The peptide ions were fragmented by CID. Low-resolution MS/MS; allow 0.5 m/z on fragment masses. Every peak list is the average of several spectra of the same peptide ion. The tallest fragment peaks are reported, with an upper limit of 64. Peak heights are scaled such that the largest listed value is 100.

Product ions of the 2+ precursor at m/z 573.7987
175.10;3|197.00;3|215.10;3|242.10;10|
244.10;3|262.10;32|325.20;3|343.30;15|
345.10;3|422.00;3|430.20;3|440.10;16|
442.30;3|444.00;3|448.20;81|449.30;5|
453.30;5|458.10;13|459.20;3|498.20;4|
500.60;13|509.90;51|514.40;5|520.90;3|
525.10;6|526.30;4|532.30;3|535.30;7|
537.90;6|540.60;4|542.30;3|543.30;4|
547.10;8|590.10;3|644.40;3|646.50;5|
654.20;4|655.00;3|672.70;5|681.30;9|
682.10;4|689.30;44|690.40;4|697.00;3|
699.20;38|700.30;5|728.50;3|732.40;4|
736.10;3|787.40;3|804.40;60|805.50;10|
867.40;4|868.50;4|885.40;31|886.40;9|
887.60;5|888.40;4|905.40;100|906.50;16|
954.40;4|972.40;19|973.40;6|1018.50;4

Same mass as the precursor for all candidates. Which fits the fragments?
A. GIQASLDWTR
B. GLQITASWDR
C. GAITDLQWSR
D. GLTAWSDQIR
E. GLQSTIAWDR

C (GAITDLQWSR). Count the b and y ions that match: 3 for A, 2 for B, 16 for C, 4 for D and 3 for E.

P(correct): 99%
Fragment assignments: 175.10 (y_1), 242.10 (b_3), 244.10 (y_2-H2O), 262.10 (y_2), 325.20 (b_4-H2O), 343.30 (b_4), 345.10 (y_5²⁺), 440.10 (b_5-H2O), 448.20 (y_3), 449.30 (y_3+i), 458.10 (b_5), 459.20 (b_5+i), 509.90 (y_8²⁺), 543.30 (a_6), 681.30 (b_7-H2O), 689.30 (y_5), 690.40 (y_5+i), 699.20 (b_7), 700.30 (b_7+i), 787.40 (y_6-NH3), 804.40 (y_6), 805.50 (y_6+i), 867.40 (b_8-H2O), 885.40 (b_8), 886.40 (b_8+i), 905.40 (y_7), 906.50 (y_7+i), 954.40 (b_9-H2O), 972.40 (b_9), 973.40 (b_9+i), 1018.50 (y_8)